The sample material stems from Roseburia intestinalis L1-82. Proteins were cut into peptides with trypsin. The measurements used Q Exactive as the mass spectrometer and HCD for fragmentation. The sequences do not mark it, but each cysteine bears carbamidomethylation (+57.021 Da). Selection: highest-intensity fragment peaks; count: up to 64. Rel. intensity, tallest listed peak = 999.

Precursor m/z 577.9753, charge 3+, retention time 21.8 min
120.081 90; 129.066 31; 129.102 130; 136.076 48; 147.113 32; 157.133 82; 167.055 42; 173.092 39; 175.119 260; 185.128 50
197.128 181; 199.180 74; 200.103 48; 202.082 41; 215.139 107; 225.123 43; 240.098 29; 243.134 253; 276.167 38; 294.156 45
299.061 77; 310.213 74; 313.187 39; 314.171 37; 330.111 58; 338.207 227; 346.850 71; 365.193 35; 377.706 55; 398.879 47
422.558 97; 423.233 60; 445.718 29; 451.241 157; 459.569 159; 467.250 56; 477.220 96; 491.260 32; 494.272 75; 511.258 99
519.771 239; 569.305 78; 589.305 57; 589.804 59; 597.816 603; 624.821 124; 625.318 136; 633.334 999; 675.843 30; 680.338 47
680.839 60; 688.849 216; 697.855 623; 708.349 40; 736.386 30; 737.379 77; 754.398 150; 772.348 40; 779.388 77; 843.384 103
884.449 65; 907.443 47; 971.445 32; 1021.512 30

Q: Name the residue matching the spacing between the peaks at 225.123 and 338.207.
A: A residue mass of 113.084, that of leucine or isoleucine (L/I), matches the observed gap of 113.084.

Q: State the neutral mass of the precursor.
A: First m/z − 1.00728, then × 3: 1730.904 Da.

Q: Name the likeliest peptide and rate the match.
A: [Gln->pyro-Glu]-QLLEAGVHFGHQTRR
Confidence: 0.99
Could also be: none found

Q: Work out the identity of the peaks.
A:
120.081: imm F
129.066: internal-AG
175.119: y1
197.128: a2
215.139: internal-LE-CO
225.123: b2
243.134: internal-LE
294.156: internal-GVH
310.213: a3
314.171: internal-LEA
338.207: b3
365.193: internal-AGVH
377.706: y6²⁺
451.241: y7²⁺
467.250: b4
511.258: y8-NH3²⁺
519.771: y8²⁺
569.305: y9²⁺
589.305: y10-NH3²⁺
589.804: y10-NH3²⁺ M+1
597.816: y10²⁺
624.821: y11-NH3²⁺
625.318: y11-NH3²⁺ M+1
633.334: y11²⁺
688.849: y12-H2O²⁺
697.855: y12²⁺
737.379: y6-NH3
884.449: y7-NH3
1021.512: y8-NH3

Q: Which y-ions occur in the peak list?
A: y1, y6, y7, y8, y9, y10, y11 and y12.